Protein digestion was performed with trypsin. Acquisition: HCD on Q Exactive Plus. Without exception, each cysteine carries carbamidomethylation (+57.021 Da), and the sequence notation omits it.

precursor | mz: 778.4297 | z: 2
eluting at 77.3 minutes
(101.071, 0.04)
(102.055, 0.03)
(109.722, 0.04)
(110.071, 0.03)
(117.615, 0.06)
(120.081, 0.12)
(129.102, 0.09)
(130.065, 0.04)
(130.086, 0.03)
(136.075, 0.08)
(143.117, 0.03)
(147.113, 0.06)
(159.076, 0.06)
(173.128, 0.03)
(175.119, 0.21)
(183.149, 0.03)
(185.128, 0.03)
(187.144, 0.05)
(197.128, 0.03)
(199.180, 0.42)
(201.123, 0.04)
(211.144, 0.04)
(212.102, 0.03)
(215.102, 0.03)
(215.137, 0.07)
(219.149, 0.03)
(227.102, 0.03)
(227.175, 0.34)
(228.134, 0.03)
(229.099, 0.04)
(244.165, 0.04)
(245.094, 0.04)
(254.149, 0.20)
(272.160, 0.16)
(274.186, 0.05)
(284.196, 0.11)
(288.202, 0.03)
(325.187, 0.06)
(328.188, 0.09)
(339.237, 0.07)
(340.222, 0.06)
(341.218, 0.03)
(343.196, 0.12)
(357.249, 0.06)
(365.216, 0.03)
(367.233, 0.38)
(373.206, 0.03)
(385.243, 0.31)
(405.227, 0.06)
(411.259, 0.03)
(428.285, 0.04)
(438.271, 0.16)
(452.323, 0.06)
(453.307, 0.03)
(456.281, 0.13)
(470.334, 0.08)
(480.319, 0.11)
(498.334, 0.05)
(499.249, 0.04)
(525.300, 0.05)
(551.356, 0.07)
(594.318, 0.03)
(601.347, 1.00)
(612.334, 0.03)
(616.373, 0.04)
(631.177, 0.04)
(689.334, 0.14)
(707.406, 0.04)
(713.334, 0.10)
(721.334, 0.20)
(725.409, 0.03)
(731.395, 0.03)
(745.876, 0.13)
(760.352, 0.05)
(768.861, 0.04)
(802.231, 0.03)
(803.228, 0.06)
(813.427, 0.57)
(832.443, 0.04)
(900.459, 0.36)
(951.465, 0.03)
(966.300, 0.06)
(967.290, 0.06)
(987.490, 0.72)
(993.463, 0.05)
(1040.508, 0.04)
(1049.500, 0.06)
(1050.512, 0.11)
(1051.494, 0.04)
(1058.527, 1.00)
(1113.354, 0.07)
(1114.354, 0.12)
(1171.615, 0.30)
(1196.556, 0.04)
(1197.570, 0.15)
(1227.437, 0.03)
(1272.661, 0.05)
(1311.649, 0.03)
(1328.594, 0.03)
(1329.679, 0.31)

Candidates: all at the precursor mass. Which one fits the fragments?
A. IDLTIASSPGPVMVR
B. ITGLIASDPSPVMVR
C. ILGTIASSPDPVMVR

The peptide is ILGTIASSPDPVMVR (C). How many b and y ions does each candidate match? 4 for A, 12 for B and 14 for C.

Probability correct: 99%
Explained peaks: y10 1058.53 | y5 601.35 | y9 987.49 | y7 813.43 | a2 199.18 | b4-H2O 367.23 | y8 900.46 | b2 227.18 | y13 1329.68 | b4 385.24 | y11 1171.62 | y1 175.12 | internal LGT-H2O 254.15 | internal LGT 272.16 | internal GTIA 343.20 | b3 284.20 | b5-H2O 480.32 | b6-H2O 551.36 | internal TI 215.14 | a4 357.25 | y3 405.23 | internal GT 159.08 | y2 274.19 | internal TI-CO 187.14 | y12 1272.66 | y10-H2O 1040.51 | internal IA 185.13 | internal TIAS 373.21 | internal PV 197.13